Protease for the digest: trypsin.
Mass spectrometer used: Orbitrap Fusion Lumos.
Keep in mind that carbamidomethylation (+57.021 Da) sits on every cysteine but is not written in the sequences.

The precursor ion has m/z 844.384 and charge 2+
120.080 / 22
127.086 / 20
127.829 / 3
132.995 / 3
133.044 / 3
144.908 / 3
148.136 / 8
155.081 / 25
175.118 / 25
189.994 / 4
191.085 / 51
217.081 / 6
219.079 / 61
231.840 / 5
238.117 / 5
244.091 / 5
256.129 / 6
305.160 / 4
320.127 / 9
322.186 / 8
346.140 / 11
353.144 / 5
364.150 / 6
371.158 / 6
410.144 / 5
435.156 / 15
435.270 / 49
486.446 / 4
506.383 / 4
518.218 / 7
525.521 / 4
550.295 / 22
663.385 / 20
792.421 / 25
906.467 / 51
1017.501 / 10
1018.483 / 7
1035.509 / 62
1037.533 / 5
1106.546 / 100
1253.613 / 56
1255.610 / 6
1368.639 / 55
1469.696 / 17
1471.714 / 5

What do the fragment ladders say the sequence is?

For the precursor at m/z 844.384 in charge state 2+, the neutral mass is 1686.753 Da.

With water plus a proton (19.018) as the starting point, the y ladder from the C-terminus reads:
y1 175.118: +156.100 = R
y2 322.186: +147.068 = F
y3 435.270: +113.084 = L/I
y4 550.295: +115.025 = D
y5 663.385: +113.090 = L/I
y6 792.421: +129.036 = E
y7 906.467: +114.046 = N
y8 1035.509: +129.042 = E
y9 1106.546: +71.037 = A
y10 1253.613: +147.067 = F
y11 1368.639: +115.026 = D
y12 1469.696: +101.057 = T
MH+ exceeds the last y ion by 218.06, corresponding to a mass that would fit A + M(+15.99), or M + S

b series | from N-terminus | start H+ (1.007):
b2 219.079: +218.072 = a mass that would fit A + M(+15.99), or M + S
b3 320.127: +101.048 = T
b4 435.156: +115.029 = D

The steps fix <218.072>TDFAENELDLFR, where a mass stands for residues that they leave open. L = Leu or Ile.

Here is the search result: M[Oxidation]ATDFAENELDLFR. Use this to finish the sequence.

M[Oxidation]A weighs 218.073, for the gap of 218.072.
The peptide's calculated mass is 1686.756 Da.

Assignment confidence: near certain, 99%
What each peak is: 120.080 = imm. F; 155.081 = b2-CH4SO; 175.118 = y1; 191.085 = a2; 217.081 = int(TD); 219.079 = b2; 244.091 = int(EN); 256.129 = b3-CH4SO; 305.160 = y2-NH3; 320.127 = b3; 322.186 = y2; 346.140 = int(TDF-H2O); 364.150 = int(TDF); 371.158 = b4-CH4SO; 435.156 = b4; 435.270 = y3; 550.295 = y4; 663.385 = y5; 792.421 = y6; 906.467 = y7; 1017.501 = y8-H2O; 1018.483 = y8-NH3; 1035.509 = y8; 1106.546 = y9; 1253.613 = y10; 1368.639 = y11; 1469.696 = y12